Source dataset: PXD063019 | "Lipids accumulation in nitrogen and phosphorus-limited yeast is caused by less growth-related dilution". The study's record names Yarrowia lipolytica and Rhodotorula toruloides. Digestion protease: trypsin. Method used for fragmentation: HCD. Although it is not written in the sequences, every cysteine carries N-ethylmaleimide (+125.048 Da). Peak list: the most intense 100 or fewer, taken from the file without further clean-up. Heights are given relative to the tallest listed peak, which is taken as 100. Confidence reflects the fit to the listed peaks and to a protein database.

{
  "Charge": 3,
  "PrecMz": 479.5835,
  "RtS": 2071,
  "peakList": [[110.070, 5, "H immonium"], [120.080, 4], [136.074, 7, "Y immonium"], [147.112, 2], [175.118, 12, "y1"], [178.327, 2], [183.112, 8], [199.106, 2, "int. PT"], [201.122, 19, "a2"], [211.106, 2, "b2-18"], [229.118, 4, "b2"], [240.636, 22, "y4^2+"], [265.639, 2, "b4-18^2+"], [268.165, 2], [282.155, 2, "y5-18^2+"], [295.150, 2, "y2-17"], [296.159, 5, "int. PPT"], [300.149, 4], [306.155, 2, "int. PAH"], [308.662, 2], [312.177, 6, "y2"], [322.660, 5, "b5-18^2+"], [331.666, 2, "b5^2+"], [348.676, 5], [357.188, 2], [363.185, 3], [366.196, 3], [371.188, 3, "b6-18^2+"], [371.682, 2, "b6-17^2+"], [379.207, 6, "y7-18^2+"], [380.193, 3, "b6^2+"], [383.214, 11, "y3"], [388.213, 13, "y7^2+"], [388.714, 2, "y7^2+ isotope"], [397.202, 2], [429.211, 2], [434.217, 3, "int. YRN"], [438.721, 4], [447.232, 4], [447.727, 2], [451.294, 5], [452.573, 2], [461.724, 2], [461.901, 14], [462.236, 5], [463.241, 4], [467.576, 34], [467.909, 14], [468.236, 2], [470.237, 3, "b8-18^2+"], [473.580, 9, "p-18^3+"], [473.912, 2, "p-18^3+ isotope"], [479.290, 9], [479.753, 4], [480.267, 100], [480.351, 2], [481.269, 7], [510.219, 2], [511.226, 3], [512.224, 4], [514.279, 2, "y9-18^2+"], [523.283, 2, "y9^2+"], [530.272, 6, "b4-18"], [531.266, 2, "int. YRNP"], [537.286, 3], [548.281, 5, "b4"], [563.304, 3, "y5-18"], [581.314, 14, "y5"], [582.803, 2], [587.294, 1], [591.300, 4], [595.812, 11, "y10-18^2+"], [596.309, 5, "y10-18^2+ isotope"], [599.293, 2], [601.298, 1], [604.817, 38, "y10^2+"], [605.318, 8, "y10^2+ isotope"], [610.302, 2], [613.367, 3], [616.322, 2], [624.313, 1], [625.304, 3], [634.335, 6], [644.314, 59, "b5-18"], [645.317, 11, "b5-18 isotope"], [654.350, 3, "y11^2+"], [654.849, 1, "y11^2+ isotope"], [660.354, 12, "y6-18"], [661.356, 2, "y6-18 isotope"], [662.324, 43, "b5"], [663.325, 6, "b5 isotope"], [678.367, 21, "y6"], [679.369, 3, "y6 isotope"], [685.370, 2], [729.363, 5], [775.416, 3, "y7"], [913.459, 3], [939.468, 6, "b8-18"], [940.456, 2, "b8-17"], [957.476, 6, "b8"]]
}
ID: EVYRNPPTPAHR
Estimated confidence: very strong
Monoisotopic mass: 1435.7320 Da; Share of listed intensity explained: 59%; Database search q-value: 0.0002; Precursor neutral mass: 1435.729 Da; Residues the ladder does not order: none